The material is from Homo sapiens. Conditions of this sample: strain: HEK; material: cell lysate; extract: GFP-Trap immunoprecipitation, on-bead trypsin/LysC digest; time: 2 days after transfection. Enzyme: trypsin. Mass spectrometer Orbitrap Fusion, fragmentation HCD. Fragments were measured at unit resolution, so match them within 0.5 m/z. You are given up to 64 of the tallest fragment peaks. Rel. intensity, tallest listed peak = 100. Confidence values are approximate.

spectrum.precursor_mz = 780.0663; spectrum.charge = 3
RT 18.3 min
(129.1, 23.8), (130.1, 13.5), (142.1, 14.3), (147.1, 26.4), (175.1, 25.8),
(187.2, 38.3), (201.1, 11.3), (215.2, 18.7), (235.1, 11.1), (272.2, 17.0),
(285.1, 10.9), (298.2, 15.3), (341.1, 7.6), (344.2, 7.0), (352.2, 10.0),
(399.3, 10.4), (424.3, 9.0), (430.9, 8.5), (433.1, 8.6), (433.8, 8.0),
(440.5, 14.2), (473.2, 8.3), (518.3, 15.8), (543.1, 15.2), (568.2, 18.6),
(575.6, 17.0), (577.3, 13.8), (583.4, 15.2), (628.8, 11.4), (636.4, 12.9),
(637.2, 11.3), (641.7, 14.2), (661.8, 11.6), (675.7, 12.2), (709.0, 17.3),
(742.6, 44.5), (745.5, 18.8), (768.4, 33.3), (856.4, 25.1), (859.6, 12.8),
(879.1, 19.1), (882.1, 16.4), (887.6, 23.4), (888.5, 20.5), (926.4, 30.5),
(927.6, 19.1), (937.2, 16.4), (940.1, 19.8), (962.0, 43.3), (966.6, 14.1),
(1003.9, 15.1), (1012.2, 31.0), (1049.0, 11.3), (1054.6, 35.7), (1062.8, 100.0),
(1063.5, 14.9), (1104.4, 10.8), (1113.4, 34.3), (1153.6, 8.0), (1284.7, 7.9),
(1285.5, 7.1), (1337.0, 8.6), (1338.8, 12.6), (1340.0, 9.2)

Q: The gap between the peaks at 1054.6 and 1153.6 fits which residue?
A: The gap amounts to 99.0; the matching residue is valine (V) at residue mass 99.1.

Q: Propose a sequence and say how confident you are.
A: ITTTFGEHLNAVQASAEHQKR, almost certain, 99%

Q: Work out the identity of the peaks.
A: 175.1 is y1, 187.2 is a2, 215.2 is b2, 298.2 is b3-H2O, 399.3 is b4-H2O, 568.2 is y4 or y10-H2O++, 577.3 is y10++, 641.7 is y17+++, 709.0 is y19+++, 742.6 is b14++ or y20+++, 768.4 is y6, 859.6 is y15++, 879.1 is y16-H2O++, 887.6 is b8, 926.4 is y8, 927.6 is y8 iso1, 1012.2 is y18++, 1054.6 is y9, 1062.8 is y19++, 1113.4 is y20++, 1153.6 is y10, 1284.7 is b12, 1338.8 is y12